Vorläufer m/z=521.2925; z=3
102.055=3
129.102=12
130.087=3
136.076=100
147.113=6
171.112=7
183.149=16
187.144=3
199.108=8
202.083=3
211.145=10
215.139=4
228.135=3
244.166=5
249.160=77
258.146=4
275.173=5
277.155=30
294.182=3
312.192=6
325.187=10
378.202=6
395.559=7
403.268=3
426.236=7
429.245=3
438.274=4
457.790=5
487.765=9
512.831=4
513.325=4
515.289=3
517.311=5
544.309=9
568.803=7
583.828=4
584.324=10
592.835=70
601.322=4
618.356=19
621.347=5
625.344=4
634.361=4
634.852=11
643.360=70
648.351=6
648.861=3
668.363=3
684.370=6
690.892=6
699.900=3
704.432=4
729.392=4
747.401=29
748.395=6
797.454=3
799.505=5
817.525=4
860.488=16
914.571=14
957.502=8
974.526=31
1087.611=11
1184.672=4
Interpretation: YLTPLNIETNKQK
Confidence: very strong
Share of listed intensity explained: 89%
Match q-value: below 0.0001
Source protein: Small ribosomal subunit protein bS18 (rpsR, F0RHN6)
Location: 18-30
Organism: Cellulophaga lytica
Order not shown by the fragments: none
Peak labels:
imm E	102.06
y1-H2O	129.10
y1-NH3	130.09
imm Y	136.08
y1	147.11
int. TP-CO	171.11
int. PL-CO	183.15
int. LT-CO	187.14
int. TP	199.11
int. PL	211.15
int. LT	215.14
int. LN	228.14
a2	249.16
y2-NH3	258.15
y2	275.17
b2	277.16
int. LTP-H2O	294.18
int. LTP	312.19
int. PLN	325.19
b3	378.20
y10^3	395.56
y3	403.27
int. TPLN	426.24
y11^3	429.25
int. PLNI	438.27
y8^2	487.77
p-H2O^3	515.29
y4	517.31
y9^2	544.31
y10-H2O^2	583.83
y10-NH3^2	584.32
y10^2	592.84
y5	618.36
y11-H2O^2	634.36
y11-NH3^2	634.85
y11^2	643.36
int. PLNIET	668.36
b6-H2O	684.37
y12-H2O^2	690.89
y12^2	699.90
y6-H2O	729.39
y6	747.40
b7-H2O	797.45
y7	860.49
y8-NH3	957.50
y8	974.53
y9	1087.61
y10	1184.67

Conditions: Species listed for the study: Cellulophaga lytica and Pseudosulfitobacter pseudonitzschiae. Sample conditions: material: cells from agar colonies; medium: RMAR agar (1.2% agar). The digestion used trypsin. The instrument in this experiment was Orbitrap Exploris 480; ions were fragmented by HCD.